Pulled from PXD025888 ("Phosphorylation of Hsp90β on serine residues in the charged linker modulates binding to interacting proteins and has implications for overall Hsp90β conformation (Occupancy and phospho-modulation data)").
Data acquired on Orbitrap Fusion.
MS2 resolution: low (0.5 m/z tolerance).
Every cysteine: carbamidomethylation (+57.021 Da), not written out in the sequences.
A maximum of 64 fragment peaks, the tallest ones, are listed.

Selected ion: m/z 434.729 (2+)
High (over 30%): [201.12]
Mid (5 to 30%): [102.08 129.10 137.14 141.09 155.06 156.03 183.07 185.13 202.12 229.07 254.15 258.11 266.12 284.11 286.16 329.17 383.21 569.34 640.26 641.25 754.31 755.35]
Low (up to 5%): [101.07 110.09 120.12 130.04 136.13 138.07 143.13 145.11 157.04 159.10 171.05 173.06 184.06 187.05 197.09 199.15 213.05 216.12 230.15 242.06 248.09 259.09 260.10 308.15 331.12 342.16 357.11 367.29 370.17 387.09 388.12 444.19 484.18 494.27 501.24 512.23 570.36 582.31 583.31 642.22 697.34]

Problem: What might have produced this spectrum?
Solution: DLAGEVEK(+8.01)
Est. probability: 99%
Close rivals: none

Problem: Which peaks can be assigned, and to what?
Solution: {"y1-H2O": 137.14, "y1": 155.06, "a2": 201.12, "b2": 229.07, "y2-H2O": 266.12, "y2": 284.11, "a4": 329.17, "b4": 357.11, "y3": 383.21, "y4-H2O": 494.27, "y4": 512.23, "y5": 569.34, "y5 isotope": 570.36, "y6": 640.26, "y6 isotope": 641.25}

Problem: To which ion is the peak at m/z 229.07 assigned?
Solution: m/z 229.07 is identified as b2, representing the first 2 residues (DL), charge 1+.